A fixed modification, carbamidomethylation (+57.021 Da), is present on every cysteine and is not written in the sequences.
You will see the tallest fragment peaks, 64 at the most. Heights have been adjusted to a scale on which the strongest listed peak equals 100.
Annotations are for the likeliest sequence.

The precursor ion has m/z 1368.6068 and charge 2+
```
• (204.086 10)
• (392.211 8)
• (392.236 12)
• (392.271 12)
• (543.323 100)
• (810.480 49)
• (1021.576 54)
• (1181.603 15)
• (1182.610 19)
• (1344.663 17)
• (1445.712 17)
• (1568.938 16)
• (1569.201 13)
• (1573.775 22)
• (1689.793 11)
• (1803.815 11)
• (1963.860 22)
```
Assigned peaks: [(543.323, "y5+"), (810.480, "y8+"), (1021.576, "y10+"), (1181.603, "y11+"), (1344.663, "y12+"), (1445.712, "y13+"), (1573.775, "y15+"), (1803.815, "y17+"), (1963.860, "y18+"), (1182.610, "y11+ M+1")]
Rank 1: WDGETAICDDGATYCPNPGIPLGTR, 0.90
Modified residues: only the fixed ones | Elemental formula: C116H174N32O41S2 | Calculated monoisotopic mass: 2735.1956 Da | Error: +1.3 ppm | Matched intensity: 80% | Bond coverage: 9 of 24 | Source protein: Complement factor B (CFB, P81187) | Location: 151-175 | Organism: Bos taurus | Neutral mass: 2735.199 Da | Order taken from the database: W1-I7, G11-A12, P16-N17, P18-I20, P21-R25

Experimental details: The analysed material came from Bos taurus. Enzyme: trypsin. Instrument: Q Exactive.